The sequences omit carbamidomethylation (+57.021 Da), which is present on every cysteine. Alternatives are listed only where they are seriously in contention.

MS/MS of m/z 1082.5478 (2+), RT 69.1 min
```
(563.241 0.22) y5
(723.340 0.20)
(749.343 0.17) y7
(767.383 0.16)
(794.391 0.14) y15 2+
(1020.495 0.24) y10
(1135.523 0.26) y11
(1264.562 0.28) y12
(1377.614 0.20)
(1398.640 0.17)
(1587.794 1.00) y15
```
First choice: LTFGGTPLLEDASLSVSEGDR (prob. 0.90)
PTMs: none; Formula: C93H150N24O35; Calculated mass: 2163.0695 Da; Precursor mass error: +5.3 ppm; Intensity explained: 76%; Source protein: ABC transporter, ATP-binding protein (BruAb1_1738, Q57BC8); Residues: 13-33; Species: Brucella abortus; Neutral mass: 2163.081 Da; Order not fixed by the main ion series: L1-T6, P7-L9, A12-L14, S15-V16, S17-R21

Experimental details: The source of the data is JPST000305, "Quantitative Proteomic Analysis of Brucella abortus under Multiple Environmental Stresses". The material is from Brucella abortus. Sample details: strain: 104-M; material: cells. Proteolysis was carried out with trypsin. Run on Q Exactive.